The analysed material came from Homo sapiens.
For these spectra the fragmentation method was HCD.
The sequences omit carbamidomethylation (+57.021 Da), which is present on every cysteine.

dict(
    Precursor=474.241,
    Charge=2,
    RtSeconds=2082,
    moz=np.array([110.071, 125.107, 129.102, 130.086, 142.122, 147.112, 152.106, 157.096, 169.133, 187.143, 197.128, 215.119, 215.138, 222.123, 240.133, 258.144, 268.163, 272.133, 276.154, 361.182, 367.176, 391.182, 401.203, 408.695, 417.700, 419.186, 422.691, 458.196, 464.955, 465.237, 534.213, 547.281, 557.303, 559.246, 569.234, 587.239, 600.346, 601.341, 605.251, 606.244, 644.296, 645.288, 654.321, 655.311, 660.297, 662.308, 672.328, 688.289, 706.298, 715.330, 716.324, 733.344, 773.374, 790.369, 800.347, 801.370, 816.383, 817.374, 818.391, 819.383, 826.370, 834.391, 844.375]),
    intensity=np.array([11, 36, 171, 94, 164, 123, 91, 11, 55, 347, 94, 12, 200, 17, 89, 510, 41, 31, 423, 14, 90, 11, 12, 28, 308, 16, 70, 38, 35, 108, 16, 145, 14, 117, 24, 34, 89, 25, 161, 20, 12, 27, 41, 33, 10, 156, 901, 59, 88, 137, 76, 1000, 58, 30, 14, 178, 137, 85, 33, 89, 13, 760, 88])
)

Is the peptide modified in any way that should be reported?
No, none.

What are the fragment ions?
y1 +K at 147.112; y2 +E at 276.154; y3 +D at 391.182; y4 +R at 547.281; y5 +D at 662.308; y6 +A at 733.344; y6²⁺ at 367.176; y7 +T at 834.391; y7²⁺ at 417.700; b2 +LT at 215.138; b4 +AD at 401.203; b5 +R at 557.303; b6 +D at 672.328; b7 +E at 801.370; y1-H2O at 129.102; y1-NH3 at 130.086; y2-H2O at 258.144; y5-H2O at 644.296; y5-NH3 at 645.288; y6-H2O at 715.330; y6-NH3 at 716.324; y7-H2O at 816.383; y7-H2O²⁺ at 408.695; b2-H2O at 197.128; b3-H2O at 268.163; b6-H2O at 654.321; a2 at 187.143; a7 at 773.374; precursor-H2O²⁺ at 465.237; int DR at 272.133; int ADRD at 458.196

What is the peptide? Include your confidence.
LTADRDEK
Estimated confidence: secure

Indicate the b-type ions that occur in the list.
b2, b4, b5, b6 and b7.

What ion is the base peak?
The peak at m/z 733.344 belongs to y6, i.e. the last 6 residues (ADRDEK), charge 1+.